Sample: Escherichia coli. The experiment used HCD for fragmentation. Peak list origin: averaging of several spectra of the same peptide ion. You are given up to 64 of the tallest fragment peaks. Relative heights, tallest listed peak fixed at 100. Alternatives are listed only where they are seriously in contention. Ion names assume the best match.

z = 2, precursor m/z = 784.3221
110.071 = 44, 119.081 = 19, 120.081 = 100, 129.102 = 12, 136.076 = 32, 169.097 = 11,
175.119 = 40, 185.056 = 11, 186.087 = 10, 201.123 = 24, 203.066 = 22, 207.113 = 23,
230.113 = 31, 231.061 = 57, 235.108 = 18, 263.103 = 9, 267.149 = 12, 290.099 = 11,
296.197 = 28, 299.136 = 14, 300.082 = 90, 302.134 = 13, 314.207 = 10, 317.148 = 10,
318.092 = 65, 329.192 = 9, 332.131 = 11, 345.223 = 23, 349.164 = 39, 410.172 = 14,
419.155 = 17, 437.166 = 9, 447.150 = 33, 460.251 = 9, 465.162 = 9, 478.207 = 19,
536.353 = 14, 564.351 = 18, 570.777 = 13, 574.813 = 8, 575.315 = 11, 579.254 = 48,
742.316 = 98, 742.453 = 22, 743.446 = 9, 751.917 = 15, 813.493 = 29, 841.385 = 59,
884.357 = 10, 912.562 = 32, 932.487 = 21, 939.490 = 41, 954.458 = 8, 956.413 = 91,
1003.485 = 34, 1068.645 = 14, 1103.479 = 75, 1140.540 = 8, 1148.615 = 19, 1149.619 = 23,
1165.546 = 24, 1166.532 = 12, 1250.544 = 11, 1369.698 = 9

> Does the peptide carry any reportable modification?
Yes, it carries propionamide on C11.

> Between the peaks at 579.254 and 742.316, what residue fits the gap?
The gap amounts to 163.062; the matching residue is tyrosine (Y) at residue mass 163.063.

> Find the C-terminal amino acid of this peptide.
That is arginine (R).

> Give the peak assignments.
175.12 y1+ +R; 349.16 y2+ +C(pam); 478.21 y3+ +E; 579.25 y4+ +T; 742.32 y5+ +Y; 841.39 y6+ +V; 956.41 y7+ +D; 1103.48 y8+ +F; 1250.54 y9+ +F; 231.06 b2+ +DD; 318.09 b3+ +S; 465.16 b4+ +F; 300.08 b3-H2O+; 447.15 b4-H2O+; 203.07 a2+; 290.10 a3+; 437.17 a4+; 207.11 internal-SF-CO; 235.11 internal-SF; 263.10 internal-FD; 410.17 internal-FFD; 120.08 imm. F; 136.08 imm. Y

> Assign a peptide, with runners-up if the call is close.
1. DDSFFDVYTEC(pam)R (high, 99%)